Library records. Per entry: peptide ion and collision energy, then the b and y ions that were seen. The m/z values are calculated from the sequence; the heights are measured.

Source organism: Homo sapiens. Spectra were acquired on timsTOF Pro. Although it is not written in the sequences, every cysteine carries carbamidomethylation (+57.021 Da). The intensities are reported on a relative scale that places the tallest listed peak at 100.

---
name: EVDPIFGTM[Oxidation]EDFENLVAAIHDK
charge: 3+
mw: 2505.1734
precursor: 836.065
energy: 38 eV
mzs: [903.422, 583.320, 399.199, 654.357, 1139.538, 976.957, 1250.525, 512.283, 1500.733, 753.425, 1082.025, 1256.663, 441.198, 701.350, 866.509]
intensities: [100, 93, 89, 89, 82, 70, 69, 64, 55, 52, 47, 45, 34, 20, 8]
label: ["y16 2+", "y5", "y3", "y6", "y20 2+", "y17 2+", "b11", "y4", "y13", "y7", "y19 2+", "y11", "b4", "b6", "y8"]

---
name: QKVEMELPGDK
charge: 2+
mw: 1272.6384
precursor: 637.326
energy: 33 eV
mzs: [319.161, 416.214, 658.341, 356.229, 257.161, 745.355, 1017.492, 529.298, 918.424, 789.381]
intensities: [100, 71, 59, 47, 45, 42, 40, 36, 24, 22]
label: ["y3", "y4", "y6", "b3", "b2", "b6", "y9", "y5", "y8", "y7"]

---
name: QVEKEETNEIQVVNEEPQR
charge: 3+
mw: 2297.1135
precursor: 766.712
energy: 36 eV
mzs: [871.427, 1098.554, 772.358, 970.495, 400.230, 600.791, 529.273, 1087.490, 544.249, 714.354, 664.820, 1200.574, 743.357, 844.405, 658.315, 1211.638, 1328.633, 971.479, 1036.000, 958.448]
intensities: [100, 81, 80, 63, 62, 51, 49, 43, 41, 38, 35, 33, 30, 29, 27, 20, 20, 18, 17, 13]
label: ["y7", "y9", "y6", "y8", "y3", "b10 2+", "y4", "b9", "b9 2+", "b12 2+", "b11 2+", "b10", "b6", "b7", "y5", "y10", "b11", "y16 2+", "y17 2+", "b8"]

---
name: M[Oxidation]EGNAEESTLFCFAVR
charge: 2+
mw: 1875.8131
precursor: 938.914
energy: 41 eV
mzs: [345.224, 519.187, 1100.556, 492.293, 652.324, 448.150, 648.229, 799.392, 1429.678, 1229.598, 1013.524, 1358.641, 912.476, 777.272, 1543.721]
intensities: [100, 98, 96, 88, 82, 72, 72, 61, 57, 48, 47, 43, 31, 27, 27]
label: ["y3", "b5", "y9", "y4", "y5", "b4", "b6", "y6", "y12", "y10", "y8", "y11", "y7", "b7", "y13"]

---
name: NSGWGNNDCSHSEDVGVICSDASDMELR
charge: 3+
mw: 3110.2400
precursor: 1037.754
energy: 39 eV
mzs: [858.819, 1145.940, 964.895, 833.874, 1334.039, 908.353, 750.345, 616.247, 663.313, 1183.472]
intensities: [100, 79, 75, 74, 74, 64, 36, 35, 20, 20]
label: ["b16 2+", "b21 2+", "b18 2+", "y15 2+", "y24 2+", "b17 2+", "y6", "b6", "y5", "y10"]

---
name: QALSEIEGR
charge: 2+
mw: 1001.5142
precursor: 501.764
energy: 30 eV
mzs: [690.342, 803.426, 474.267, 603.310, 874.463, 361.183]
intensities: [100, 42, 32, 30, 25, 8]
label: ["y6", "y7", "y4", "y5", "y8", "y3"]